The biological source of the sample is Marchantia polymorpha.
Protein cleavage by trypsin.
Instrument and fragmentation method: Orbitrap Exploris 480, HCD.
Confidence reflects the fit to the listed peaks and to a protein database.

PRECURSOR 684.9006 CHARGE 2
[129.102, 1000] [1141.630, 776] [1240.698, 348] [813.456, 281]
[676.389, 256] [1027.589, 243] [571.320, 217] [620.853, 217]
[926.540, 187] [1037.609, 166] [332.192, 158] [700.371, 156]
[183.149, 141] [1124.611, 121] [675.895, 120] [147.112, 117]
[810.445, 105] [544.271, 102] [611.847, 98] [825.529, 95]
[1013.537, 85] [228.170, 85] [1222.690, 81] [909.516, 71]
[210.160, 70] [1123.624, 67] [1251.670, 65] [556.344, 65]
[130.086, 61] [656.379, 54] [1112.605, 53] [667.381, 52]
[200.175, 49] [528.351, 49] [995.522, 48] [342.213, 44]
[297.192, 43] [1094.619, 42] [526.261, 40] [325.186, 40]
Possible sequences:
1. KVNTLIRPDGQK (secure)
PTMs: none
Chemical formula: C59H105N19O18
Precursor mass error: -1.4 ppm
Backbone bonds with an ion: 10 of 11
From protein: Large ribosomal subunit protein uL23 N-terminal domain-containing protein (AXG93_773s1900, A0A176WA95)
Location: 125-136
Order taken from the database: P8-D9
Assigned peaks: 129.102: y1-H2O; 130.086: y1-NH3; 147.112: y1; 200.175: a2; 210.160: b2-H2O; 228.170: b2; 325.186: b3-NH3; 332.192: y3; 342.213: b3; 526.261: y5-H2O; 528.351: a5; 544.271: y5; 556.344: b5; 571.320: y10^2+; 611.847: b11^2+; 620.853: y11^2+; 675.895: parent-H2O^2+; 676.389: parent-NH3^2+; 700.371: y6; 813.456: y7; 825.529: b7; 909.516: y8-NH3; 926.540: y8; 1027.589: y9; 1037.609: b9; 1094.619: b10; 1123.624: y10-H2O; 1124.611: y10-NH3; 1141.630: y10; 1222.690: b11; 1240.698: y11